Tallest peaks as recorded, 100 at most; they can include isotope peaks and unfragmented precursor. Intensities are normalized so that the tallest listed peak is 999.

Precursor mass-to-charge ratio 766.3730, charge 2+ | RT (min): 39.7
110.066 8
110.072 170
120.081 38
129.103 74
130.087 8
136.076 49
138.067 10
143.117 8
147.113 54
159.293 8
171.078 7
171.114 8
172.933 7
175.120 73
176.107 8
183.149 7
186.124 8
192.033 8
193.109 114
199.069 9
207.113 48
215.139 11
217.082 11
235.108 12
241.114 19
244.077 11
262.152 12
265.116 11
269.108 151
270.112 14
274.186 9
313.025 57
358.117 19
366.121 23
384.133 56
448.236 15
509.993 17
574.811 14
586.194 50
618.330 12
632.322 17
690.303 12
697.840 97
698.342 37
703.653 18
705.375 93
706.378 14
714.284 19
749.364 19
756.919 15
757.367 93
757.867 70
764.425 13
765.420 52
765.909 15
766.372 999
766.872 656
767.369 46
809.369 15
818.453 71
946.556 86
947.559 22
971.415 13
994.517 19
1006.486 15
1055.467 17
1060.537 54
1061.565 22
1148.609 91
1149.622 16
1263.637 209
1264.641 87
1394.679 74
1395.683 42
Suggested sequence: HMDSDKLSGLWSR (prob. 99%)
Molecular formula: C65H102N20O21S; Calculated mass: 1530.7249 Da; Error: +4.3 ppm; Intensity explained: 80%; Bonds covered: 12 of 12; Taxon: Homo sapiens; Stretches of unproven order: none
Fragment matches: 766.372 prec 2+, 766.872 prec 2+ 13C, 1263.637 y11, 110.072 imm. H, 269.108 b2, 697.840 y12 2+, 757.367 prec-H2O 2+, 705.375 y6, 1148.609 y10, 1264.641 y11 13C, 946.556 y8, 1394.679 y12, 175.120 y1, 818.453 y7, 757.867 prec-H2O 2+ 13C, 384.133 b3, 586.194 b5, 767.369 prec 2+ 13C2, 1395.683 y12 13C, 698.342 y12 2+ 13C, 366.121 b3-H2O, 1061.565 y9, 947.559 y8 13C, 241.114 a2, 714.284 b6, 632.322 y11 2+, 1149.622 y10 13C, 809.369 b7-H2O, 448.236 y3, 270.112 b2 13C, 706.378 y6 13C, 574.811 y10 2+, 971.415 b9, 618.330 y5, 262.152 y2, 171.114 internal GL, 143.117 internal GL-CO

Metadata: Organism(s): Homo sapiens. The fragmentation method was HCD.